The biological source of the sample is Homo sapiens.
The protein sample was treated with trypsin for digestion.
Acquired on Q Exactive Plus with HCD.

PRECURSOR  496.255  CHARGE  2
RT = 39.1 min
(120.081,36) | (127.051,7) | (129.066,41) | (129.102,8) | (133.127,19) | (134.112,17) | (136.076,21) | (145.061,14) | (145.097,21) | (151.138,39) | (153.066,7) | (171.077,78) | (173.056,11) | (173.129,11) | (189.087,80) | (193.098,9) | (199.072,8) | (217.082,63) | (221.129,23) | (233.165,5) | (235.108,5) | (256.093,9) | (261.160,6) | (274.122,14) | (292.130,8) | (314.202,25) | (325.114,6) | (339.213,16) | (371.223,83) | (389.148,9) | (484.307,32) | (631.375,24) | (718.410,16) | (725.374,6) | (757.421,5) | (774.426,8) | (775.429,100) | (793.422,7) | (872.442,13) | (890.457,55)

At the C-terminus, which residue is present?
The residue is lysine (K).

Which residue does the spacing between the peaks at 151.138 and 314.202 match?
The gap is 163.064, which matches tyrosine (Y), residue mass 163.063.

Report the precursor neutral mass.
It is 990.495 Da, since (m/z − 1.00728) × 2 gives that value.

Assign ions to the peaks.
y7+ (775.429) | y3+ (371.223) | a2+ (189.087) | b2+ (217.082) | y8+ (890.457) | y1+ (151.138) | immonium F (120.081) | y4+ (484.307) | y2+ (314.202) | y5+ (631.375) | immonium Y (136.076) | y1-H2O+ (133.127) | y1-NH3+ (134.112) | y6+ (718.410) | GS internal (145.061) | y8-H2O+ (872.442) | DG internal (173.056) | b3-H2O+ (256.093) | GSF internal (292.130) | b2-H2O+ (199.072) | GS-H2O internal (127.051) | FI internal (261.160) | FI-CO internal (233.165) | SF internal (235.108) | y7-H2O+ (757.421)

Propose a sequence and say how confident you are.
1. TDGSFIGYK(+4): 0.99

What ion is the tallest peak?
At m/z 775.429: y7+, corresponding to the last 7 residues (GSFIGYK), charge 1+.

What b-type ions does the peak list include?
b2.